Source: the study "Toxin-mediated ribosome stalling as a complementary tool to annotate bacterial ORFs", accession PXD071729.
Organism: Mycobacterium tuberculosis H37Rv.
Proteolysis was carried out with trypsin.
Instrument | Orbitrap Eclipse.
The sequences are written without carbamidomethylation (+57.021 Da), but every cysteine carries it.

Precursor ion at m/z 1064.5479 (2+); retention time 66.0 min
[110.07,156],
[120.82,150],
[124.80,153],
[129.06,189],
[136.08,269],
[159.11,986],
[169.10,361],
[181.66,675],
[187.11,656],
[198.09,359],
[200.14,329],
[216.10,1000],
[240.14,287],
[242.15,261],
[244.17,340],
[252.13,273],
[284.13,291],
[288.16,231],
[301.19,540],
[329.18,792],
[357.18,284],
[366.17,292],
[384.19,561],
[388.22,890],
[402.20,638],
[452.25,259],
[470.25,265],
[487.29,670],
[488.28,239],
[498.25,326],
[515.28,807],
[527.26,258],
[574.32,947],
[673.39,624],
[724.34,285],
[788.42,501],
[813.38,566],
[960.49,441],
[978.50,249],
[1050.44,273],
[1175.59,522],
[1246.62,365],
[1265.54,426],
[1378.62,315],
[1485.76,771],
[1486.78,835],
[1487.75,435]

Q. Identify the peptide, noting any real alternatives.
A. SVTNIQPAAAGSATADVSVSGPK (confidence 99%)

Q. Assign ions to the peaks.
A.
mz,ion
129.06,internal AG
159.11,a2
169.10,b2-H2O
187.11,b2
198.09,internal TN-H2O
216.10,internal TN
240.14,internal PAA
242.15,internal IQ
244.17,y2
288.16,b3
301.19,y3
329.18,internal TNI
384.19,b4-H2O
388.22,y4
402.20,b4
487.29,y5
498.25,b5-NH3
515.28,b5
574.32,y6
673.39,y7
788.42,y8
960.49,y10
1175.59,y13
1246.62,y14
1485.76,y17